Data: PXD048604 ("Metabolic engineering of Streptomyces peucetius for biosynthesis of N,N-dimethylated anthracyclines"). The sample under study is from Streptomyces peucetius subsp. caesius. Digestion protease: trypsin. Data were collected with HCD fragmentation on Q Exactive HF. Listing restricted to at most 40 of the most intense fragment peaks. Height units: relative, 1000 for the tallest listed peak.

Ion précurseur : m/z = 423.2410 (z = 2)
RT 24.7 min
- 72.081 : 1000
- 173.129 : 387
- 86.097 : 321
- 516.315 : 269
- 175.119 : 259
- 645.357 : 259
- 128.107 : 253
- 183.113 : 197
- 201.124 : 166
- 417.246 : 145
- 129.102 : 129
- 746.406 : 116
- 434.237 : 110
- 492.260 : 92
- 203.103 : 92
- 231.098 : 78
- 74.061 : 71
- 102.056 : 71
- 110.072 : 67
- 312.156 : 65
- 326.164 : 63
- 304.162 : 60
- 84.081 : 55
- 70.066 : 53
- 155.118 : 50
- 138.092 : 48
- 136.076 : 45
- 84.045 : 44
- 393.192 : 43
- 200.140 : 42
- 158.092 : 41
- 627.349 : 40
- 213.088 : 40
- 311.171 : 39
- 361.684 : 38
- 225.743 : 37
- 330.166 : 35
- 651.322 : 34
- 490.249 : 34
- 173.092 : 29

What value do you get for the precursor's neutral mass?
That works out to 844.467 Da: (m/z − 1.00728) × 2.

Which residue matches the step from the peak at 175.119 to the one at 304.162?
With a residue mass of 129.043, glutamate (E) matches the gap of 129.043.

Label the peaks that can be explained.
{"175.119": "y1", "304.162": "y2", "417.246": "y3", "516.315": "y4", "645.357": "y5", "746.406": "y6", "201.124": "b2", "330.166": "b3", "158.092": "y1-NH3", "627.349": "y5-H2O", "183.113": "b2-H2O", "312.156": "b3-H2O", "173.129": "a2", "203.103": "int TE-CO", "213.088": "int TE-H2O", "231.098": "int TE", "72.081": "immonium V", "74.061": "immonium T", "84.045": "immonium E-H2O", "86.097": "immonium L/I", "102.056": "immonium E"}

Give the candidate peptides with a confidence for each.
VTEVLER [confident, 99%]

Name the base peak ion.
The ion observed at m/z 72.081 is immonium V. It represents the immonium ion of valine.

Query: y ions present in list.
y1, y2, y3, y4, y5 and y6.

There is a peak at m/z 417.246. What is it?
mz=417.246; ion=y3; description=the last 3 residues (LER), charge 1+